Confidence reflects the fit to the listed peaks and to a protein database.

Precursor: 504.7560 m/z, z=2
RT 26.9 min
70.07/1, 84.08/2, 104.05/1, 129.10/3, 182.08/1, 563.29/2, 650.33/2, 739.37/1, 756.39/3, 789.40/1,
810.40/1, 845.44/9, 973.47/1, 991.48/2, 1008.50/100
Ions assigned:
y1+ 182.08
y5+ 563.29
y6+ 650.33
b7+ 756.39
y7-NH3+ 789.40
b7-NH3+ 739.37
b8-NH3+ 810.40
prec+ 1008.50
immonium P 70.07
immonium M 104.05
Best hit: MARSPGRAY
Posterior probability: 90%
Close rivals: none
Mods: none
Chemical formula: C42H69N15O12S
Matched intensity: 87%
Bond coverage: 4 of 8
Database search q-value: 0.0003
Protein: Desmoglein-2 (DSG2, Q14126)
Residues: 1-9
Taxon: Homo sapiens
Observed mass: 1007.497 Da
Stretches of unproven order: M1-R3, P5-R7

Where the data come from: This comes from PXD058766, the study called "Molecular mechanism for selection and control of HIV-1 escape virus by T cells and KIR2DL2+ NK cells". Organisms in this study: Homo sapiens and Human immunodeficiency virus 1. Sample details: strain: CD4.221-C*12:02; material: B lymphoblastoid cells; treatment: HIV-1 NL4-3 PolV472A infection; genotype: virus Pol V472A mutant; time: 3 days post infection; extract: HLA class I peptides (W6/32 immunoprecipitation); fraction: even fraction pool. The workflow contained no protease digestion step. Instrument | Q Exactive HF.